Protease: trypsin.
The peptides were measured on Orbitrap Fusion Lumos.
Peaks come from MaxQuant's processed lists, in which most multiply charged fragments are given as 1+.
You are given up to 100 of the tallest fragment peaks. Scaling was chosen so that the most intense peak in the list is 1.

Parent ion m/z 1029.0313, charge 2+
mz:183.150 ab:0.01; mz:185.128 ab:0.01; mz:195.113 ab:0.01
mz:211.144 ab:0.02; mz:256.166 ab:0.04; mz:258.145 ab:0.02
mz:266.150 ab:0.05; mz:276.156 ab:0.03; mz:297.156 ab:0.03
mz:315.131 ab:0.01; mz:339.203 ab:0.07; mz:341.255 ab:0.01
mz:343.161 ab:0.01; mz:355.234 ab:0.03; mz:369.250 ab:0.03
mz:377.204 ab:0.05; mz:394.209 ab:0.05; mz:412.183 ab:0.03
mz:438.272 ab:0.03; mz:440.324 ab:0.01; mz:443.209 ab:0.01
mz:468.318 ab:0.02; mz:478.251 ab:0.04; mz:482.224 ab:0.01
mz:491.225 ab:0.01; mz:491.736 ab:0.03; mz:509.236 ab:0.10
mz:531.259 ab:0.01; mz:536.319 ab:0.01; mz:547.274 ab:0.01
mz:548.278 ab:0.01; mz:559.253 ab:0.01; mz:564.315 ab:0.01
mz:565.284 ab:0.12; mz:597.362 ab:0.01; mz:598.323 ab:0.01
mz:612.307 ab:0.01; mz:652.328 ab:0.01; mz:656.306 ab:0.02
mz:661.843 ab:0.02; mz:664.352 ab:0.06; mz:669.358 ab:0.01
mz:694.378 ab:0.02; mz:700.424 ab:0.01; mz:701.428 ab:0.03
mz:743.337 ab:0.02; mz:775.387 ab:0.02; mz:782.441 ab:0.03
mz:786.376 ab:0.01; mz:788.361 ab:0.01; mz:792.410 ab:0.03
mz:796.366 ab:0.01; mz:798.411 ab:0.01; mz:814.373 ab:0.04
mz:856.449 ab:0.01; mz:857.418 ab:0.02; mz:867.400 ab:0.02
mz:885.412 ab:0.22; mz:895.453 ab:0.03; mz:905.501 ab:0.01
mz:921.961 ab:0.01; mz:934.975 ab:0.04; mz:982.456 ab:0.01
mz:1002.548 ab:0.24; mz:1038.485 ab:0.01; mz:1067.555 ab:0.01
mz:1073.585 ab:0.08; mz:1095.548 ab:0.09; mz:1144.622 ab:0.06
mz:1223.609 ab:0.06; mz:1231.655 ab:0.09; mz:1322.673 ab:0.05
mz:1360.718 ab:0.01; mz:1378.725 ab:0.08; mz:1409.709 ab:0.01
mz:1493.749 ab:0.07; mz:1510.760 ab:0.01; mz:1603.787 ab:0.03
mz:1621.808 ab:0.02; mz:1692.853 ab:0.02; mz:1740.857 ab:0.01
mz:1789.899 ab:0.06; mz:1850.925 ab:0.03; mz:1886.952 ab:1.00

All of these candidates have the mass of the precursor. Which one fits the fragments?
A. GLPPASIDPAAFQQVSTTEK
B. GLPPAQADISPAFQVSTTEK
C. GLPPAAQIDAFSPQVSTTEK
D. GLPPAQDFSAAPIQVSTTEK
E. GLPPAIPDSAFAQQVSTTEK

GLPPAQDFSAAPIQVSTTEK (D).

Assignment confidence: 99%
Peak identities:
internal LP-CO 183.150
internal PP 195.113
internal LP 211.144
y2-H2O 258.145
internal PPA 266.150
y2 276.156
internal PAQ 297.156
internal AQD 315.131
internal PIQ 339.203
y3 377.204
internal PPAQ 394.209
internal PAQD 412.183
internal PIQV 438.272
y4 478.251
internal PPAQD 509.236
a6 536.319
y5-H2O 547.274
internal PAQDF 559.253
b6 564.315
y5 565.284
internal PPAQDF 656.306
y6 664.352
y7-NH3 775.387
y7 792.410
y17^2+ 895.453
y8 905.501
y18-H2O^2+ 934.975
y9 1002.548
b11-NH3 1038.485
y10 1073.585
y11 1144.622
y12 1231.655
y13-H2O 1360.718
y13 1378.725
y14 1493.749
y15-H2O 1603.787
y15 1621.808
y16 1692.853
y17 1789.899
y18 1886.952